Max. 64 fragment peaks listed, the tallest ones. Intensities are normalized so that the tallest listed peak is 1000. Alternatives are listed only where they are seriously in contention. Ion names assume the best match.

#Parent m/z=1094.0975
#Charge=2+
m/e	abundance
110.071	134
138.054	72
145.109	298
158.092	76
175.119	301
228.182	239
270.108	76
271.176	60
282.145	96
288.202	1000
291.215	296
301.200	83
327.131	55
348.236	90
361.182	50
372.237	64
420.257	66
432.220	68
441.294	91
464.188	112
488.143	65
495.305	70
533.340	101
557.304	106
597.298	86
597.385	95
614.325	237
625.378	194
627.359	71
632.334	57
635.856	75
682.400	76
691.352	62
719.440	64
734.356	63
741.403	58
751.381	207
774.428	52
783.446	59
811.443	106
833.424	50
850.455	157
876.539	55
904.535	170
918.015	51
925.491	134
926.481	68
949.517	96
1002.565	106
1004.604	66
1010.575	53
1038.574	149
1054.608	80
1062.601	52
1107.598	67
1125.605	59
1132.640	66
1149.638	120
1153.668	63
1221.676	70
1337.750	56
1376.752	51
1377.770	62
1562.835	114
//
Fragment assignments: 110.071 (immonium H), 145.109 (intact tag), 158.092 (y1-NH3), 175.119 (y1), 270.108 (internal-PGD), 271.176 (y2-NH3), 282.145 (b3), 288.202 (y2), 327.131 (internal-GPGD), 441.294 (internal-PAK[iTRAQ4plex]), 557.304 (y5), 597.298 (y6-NH3), 597.385 (a5), 614.325 (y6), 625.378 (b5), 627.359 (internal-PAK[iTRAQ4plex]GE), 682.400 (b6), 734.356 (y7-NH3), 741.403 (internal-PAK[iTRAQ4plex]GEN), 751.381 (y7), 783.446 (a7), 811.443 (b7), 833.424 (y8-NH3), 850.455 (y8), 918.015 (y16^2), 925.491 (b8), 949.517 (y9), 1010.575 (a9), 1038.574 (b9), 1062.601 (y10), 1107.598 (b10-H2O), 1125.605 (b10), 1149.638 (y11), 1221.676 (b11-NH3), 1337.750 (b12), 1376.752 (y13), 1562.835 (y15)
Possible sequences:
1. [Acetyl]-AAPAK[iTRAQ4plex]GENLSLVVHGPGDIR (near certain)
Formula: C93[13C]3H159N28[15N]O29
Theoretical neutral mass: 2186.1930 Da
Explained intensity: 67%
Bonds covered: 15 of 19
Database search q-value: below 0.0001
Measured neutral mass: 2186.180 Da

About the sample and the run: The sample comes from Mus musculus. The enzyme used for digestion was trypsin. Measured on Q Exactive.